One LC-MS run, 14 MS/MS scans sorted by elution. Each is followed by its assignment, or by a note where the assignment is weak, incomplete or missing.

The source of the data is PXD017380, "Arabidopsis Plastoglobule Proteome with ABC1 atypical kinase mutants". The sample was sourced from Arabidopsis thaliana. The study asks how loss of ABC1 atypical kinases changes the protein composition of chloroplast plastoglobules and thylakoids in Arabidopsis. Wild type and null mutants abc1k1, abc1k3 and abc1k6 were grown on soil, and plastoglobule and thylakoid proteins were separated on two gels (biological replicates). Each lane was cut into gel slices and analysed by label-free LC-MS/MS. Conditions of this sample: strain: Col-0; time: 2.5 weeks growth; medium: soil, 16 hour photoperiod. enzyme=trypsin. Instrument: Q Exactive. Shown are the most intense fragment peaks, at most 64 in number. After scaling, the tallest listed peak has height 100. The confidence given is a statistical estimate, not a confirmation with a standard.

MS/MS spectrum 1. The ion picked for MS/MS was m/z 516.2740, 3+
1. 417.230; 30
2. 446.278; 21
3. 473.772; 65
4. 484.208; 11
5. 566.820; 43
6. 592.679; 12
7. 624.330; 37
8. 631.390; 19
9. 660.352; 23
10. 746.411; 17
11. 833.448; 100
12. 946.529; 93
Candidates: {"EVADSVLSDK(+57.02)SALR": "75%"}
Labelled peaks:
446.278	y4
631.390	y5
746.411	y6
833.448	y7
417.230	y7++
946.529	y8
473.772	y8++
566.820	y10++
624.330	y11++
484.208	b5-H2O

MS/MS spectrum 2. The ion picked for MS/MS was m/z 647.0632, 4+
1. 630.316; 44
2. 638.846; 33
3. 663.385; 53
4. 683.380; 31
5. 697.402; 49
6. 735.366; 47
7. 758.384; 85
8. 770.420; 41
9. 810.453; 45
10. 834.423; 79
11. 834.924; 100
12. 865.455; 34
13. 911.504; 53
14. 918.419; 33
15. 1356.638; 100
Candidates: {"KGTGTANQC(+57.02)PTIDGGSETFSFKPGK": "90%"}
Elemental formula: C110H173N31O39S; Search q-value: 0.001
Labelled peaks:
663.385	y6
810.453	y7
911.504	y8
1356.638	y13
735.366	y14++
834.423	y16++
630.316	b7
758.384	b8
918.419	b9
834.924	y16++ iso1

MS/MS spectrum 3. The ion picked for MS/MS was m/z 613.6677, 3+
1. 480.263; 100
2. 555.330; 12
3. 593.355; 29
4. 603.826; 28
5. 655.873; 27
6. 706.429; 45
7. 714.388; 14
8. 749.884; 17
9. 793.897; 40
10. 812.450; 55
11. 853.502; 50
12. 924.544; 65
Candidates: {"NTDVVNSK(+57.02)AFLLPHAR": "90%"}
Elemental formula: C81H131N25O24; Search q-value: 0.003
Labelled peaks:
480.263	y4
593.355	y5
706.429	y6
853.502	y7
924.544	y8
555.330	y9++
655.873	y11++
812.450	y14++

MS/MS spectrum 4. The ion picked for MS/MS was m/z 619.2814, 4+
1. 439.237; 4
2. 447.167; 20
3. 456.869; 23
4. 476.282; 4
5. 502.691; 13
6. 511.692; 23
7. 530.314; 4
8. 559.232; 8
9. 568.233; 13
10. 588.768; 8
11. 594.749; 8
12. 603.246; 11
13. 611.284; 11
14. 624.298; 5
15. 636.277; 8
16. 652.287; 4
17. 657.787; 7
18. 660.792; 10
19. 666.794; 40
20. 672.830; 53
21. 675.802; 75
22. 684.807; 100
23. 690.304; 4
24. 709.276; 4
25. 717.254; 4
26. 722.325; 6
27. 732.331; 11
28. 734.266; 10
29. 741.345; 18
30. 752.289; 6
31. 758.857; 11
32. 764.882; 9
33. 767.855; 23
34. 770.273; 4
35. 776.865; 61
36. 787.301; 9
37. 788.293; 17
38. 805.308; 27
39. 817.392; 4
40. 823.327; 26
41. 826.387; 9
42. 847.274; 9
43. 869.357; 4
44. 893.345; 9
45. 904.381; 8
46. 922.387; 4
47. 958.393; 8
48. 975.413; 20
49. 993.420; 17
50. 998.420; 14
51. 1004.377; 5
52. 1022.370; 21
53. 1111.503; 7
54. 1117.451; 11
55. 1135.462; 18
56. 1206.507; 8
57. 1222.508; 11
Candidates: {"GGSTGYDNAVALPAGGRGDEEELSK with an aluminium ion in place of three protons (+23.958 Da); the site is not settled": "40%"}
Labelled peaks:
636.277	y12++
684.807	y13++
456.869	y13+++
741.345	y14++
776.865	y15++
826.387	y16++
752.289	b8
823.327	b9
922.387	b10
993.420	b11
675.802	y13-H2O++
732.331	y14-H2O++
767.855	y15-H2O++
817.392	y16-H2O++
734.266	b8-H2O
805.308	b9-H2O
904.381	b10-H2O
975.413	b11-H2O

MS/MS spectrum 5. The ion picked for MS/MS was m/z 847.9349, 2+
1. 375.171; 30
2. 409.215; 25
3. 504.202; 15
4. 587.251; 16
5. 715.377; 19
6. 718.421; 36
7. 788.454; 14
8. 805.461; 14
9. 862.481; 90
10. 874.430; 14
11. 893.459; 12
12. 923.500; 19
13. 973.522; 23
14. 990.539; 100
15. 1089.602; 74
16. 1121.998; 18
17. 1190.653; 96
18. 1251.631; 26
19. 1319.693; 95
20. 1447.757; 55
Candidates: {"M(+15.99)VQETVQGSPLVYAR picked at isotope +1": "99%"}
Elemental formula: C73H120N20O24S; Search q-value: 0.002
Labelled peaks:
409.215	y3
718.421	y6
805.461	y7
862.481	y8
990.539	y9
1089.602	y10
1190.653	y11
1319.693	y12
1447.757	y13
375.171	b3
973.522	y9-NH3
715.377	y13-H2O++
587.251	b5-H2O

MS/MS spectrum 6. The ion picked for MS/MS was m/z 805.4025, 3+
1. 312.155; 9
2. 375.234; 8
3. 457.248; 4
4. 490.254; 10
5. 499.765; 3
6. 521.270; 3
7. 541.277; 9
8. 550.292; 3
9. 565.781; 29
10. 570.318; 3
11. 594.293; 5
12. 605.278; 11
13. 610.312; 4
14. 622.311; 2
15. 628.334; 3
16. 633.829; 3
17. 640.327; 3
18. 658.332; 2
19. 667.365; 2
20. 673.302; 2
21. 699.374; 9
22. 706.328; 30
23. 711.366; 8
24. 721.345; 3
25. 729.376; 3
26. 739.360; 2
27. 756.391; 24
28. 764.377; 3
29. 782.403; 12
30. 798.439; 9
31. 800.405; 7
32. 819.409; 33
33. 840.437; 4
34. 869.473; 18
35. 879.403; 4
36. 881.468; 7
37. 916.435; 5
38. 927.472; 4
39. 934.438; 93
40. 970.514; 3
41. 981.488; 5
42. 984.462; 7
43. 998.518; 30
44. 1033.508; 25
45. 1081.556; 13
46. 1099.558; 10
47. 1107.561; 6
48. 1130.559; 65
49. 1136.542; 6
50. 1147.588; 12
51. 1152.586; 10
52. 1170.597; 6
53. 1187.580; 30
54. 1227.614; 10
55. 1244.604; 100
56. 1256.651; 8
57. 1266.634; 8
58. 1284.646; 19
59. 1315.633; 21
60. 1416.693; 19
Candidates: {"AEVAAK(+57.02)ELETAGGPVDLTDDLDK": "50%", "AEVAAKE(+57.02)LETAGGPVDLTDDLDK": "20%"}
The fragments leave the site open.
Labelled peaks under the best match:
490.254	y4
605.278	y5
706.328	y6
819.409	y7
934.438	y8
1033.508	y9
1130.559	y10
565.781	y10++
1187.580	y11
594.293	y11++
1244.604	y12
1315.633	y13
658.332	y13++
1416.693	y14
1107.561	y21++
756.391	b7
869.473	b8
998.518	b9
499.765	b9++
1099.558	b10
550.292	b10++
1170.597	b11
1227.614	b12
1284.646	b13
916.435	y8-H2O
610.312	b6-NH3
739.360	b7-NH3
981.488	b9-NH3
1081.556	b10-H2O
541.277	b10-H2O++
1152.586	b11-H2O
1266.634	b13-H2O
633.829	b13-H2O++
1256.651	a13
312.155	internal PVD

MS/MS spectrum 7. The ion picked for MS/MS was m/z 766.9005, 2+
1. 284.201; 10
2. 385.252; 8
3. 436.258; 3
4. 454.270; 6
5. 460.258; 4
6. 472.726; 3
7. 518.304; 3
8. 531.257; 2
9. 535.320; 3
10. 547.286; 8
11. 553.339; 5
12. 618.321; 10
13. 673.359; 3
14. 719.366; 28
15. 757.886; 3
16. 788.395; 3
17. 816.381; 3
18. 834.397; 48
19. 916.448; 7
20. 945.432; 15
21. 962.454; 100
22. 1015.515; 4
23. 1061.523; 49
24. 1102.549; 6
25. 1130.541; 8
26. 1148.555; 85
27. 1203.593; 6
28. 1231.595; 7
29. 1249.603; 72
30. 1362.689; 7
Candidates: {"GLLTSVQDTASS(+27.99)VAR": "70%", "GLLTSVQDTAS(+27.99)SVAR": "10%"}
The fragments leave the site open.
Labelled peaks under the best match:
547.286	y5
618.321	y6
719.366	y7
834.397	y8
962.454	y9
1061.523	y10
1148.555	y11
1249.603	y12
1362.689	y13
284.201	b3
816.381	y8-H2O
945.432	y9-NH3
472.726	y9-H2O++
1130.541	y11-H2O
1231.595	y12-H2O
454.270	b5-H2O
553.339	b6-H2O

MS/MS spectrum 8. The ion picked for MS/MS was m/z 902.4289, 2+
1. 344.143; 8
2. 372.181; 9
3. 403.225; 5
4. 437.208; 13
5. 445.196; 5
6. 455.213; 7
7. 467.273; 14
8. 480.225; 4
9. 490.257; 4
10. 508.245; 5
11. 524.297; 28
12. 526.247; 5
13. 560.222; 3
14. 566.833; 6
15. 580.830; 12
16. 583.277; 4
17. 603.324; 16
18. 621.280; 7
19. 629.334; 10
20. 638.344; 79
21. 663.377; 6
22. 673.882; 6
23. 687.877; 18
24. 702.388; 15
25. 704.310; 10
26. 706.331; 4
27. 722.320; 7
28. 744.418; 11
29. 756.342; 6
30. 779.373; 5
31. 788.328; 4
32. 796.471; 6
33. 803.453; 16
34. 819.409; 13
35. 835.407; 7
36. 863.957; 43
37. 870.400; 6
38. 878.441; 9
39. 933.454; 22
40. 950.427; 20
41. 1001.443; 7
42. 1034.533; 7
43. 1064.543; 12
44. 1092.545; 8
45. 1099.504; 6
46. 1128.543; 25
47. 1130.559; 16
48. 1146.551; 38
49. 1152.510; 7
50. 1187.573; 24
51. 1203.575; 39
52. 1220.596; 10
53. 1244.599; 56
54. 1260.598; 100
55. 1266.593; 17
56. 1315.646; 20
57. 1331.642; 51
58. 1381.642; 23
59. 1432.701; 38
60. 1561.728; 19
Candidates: no confident match

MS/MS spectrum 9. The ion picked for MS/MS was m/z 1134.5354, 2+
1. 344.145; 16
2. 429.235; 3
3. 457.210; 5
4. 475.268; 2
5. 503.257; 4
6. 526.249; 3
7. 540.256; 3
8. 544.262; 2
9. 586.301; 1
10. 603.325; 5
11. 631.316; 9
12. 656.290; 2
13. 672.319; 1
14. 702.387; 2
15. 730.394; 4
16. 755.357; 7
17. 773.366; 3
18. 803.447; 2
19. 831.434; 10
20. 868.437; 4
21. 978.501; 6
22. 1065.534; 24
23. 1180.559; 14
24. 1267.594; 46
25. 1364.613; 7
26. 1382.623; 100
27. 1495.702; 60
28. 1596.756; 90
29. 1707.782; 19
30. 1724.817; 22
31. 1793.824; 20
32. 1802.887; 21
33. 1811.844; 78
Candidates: {"VDEISQTIDSDSFTVQNS(+27.99)VR": "55%", "VDEISQTIDSDSFT(+27.99)VQNSVR": "30%"}
The fragments leave the site open.
Labelled peaks under the best match:
503.257	y4
631.316	y5
730.394	y6
831.434	y7
978.501	y8
1065.534	y9
1180.559	y10
1267.594	y11
1382.623	y12
1495.702	y13
1596.756	y14
1724.817	y15
1811.844	y16
344.145	b3
544.262	b5
672.319	b6
773.366	b7
1364.613	y12-H2O
1707.782	y15-NH3
1793.824	y16-H2O
526.249	b5-H2O
755.357	b7-H2O
868.437	b8-H2O

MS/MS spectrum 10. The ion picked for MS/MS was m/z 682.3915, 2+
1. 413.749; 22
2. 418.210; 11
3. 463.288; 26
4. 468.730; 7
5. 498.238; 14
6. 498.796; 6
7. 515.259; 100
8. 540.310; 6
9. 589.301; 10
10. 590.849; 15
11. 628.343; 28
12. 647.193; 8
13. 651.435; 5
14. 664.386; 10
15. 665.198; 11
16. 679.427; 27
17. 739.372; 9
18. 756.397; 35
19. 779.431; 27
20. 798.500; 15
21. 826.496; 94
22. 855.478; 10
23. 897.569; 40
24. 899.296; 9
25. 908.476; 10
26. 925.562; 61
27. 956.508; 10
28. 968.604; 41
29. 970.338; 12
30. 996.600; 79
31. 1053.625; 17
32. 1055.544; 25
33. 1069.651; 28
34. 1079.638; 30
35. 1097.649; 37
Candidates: {"VLRPGGVFVATTF": "85%"}
Elemental formula: C65H102N16O16; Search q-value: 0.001
Labelled peaks:
679.427	b7
826.496	b8
413.749	b8++
925.562	b9
463.288	b9++
996.600	b10
1097.649	b11
1079.638	b11-H2O
590.849	b12-H2O++
651.435	a7
798.500	a8
897.569	a9
968.604	a10
1069.651	a11

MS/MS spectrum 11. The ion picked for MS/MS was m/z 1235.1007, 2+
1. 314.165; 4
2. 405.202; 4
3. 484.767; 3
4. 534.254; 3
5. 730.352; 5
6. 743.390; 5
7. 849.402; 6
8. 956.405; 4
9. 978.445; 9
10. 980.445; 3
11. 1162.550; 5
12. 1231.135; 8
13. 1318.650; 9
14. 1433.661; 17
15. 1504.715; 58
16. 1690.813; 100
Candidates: {"VFASSSTVSVADK(+27.99)AIESVEETER": "40%"}
Labelled peaks:
405.202	y3
534.254	y4
849.402	y7
978.445	y8
1162.550	y10
1318.650	y11
1433.661	y12
1504.715	y13
1690.813	y15

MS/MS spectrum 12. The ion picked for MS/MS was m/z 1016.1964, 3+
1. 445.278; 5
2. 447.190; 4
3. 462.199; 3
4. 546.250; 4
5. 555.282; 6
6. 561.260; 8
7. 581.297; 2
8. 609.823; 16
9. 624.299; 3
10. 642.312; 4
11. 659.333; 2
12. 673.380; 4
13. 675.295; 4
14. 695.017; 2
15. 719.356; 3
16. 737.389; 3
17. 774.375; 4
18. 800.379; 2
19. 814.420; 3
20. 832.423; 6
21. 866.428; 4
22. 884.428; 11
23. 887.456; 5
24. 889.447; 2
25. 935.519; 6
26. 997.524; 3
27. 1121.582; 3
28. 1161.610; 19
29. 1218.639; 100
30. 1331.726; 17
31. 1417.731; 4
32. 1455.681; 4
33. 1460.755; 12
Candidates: {"FEQGVIGTPQLTDSIEIPE(+57.02)YVEVLGQK": "40%"}
Labelled peaks:
445.278	y4
673.380	y6
935.519	y8
1121.582	y9
1218.639	y10
609.823	y10++
1331.726	y11
1460.755	y12
462.199	b4
561.260	b5
832.423	b8
814.420	b8-H2O
447.190	internal PE(+57.02)Y
555.282	internal PQLTD
642.312	internal PQLTDS
675.295	internal PE(+57.02)YVE

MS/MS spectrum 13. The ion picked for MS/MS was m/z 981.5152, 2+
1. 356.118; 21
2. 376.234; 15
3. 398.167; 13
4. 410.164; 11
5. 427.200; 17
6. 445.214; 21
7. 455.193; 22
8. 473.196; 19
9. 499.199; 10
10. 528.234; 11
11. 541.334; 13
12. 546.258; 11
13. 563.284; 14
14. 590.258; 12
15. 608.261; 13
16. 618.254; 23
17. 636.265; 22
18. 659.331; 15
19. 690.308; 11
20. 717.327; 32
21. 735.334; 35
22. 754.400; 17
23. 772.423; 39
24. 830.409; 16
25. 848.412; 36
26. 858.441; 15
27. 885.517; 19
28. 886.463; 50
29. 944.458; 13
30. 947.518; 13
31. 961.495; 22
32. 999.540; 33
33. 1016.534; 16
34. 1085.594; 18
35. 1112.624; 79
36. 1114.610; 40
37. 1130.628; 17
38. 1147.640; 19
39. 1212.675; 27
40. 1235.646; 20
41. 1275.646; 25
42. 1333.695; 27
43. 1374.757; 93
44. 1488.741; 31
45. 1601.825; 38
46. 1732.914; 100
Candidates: {"GDGGSVYVLIK(+57.02)EGSSLLNP": "30%", "GDGGSVYVLIKE(+57.02)GSSLLNP": "5%"}
The fragments leave the site open.
Labelled peaks under the best match:
1114.610	y10
473.196	b6
636.265	b7
735.334	b8
848.412	b9
961.495	b10
1275.646	b12
1732.914	b17
356.118	b5-H2O
455.193	b6-H2O
618.254	b7-H2O
717.327	b8-H2O
830.409	b9-H2O
1488.741	b15-H2O
1601.825	b16-H2O
858.441	b17-NH3++
541.334	internal LIK(+57.02)E

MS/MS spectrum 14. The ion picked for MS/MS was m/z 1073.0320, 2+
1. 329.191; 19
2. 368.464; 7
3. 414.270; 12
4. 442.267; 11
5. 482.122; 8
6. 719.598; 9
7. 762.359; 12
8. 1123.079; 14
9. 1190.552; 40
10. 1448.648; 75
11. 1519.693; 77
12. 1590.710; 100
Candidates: {"IGSALLAAEEAIEDVEETER": "90%"}
Elemental formula: C90H149N23O37; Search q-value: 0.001
Labelled peaks:
762.359	y6
1190.552	y10
1448.648	y12
1519.693	y13
1590.710	y14
442.267	b5
414.270	a5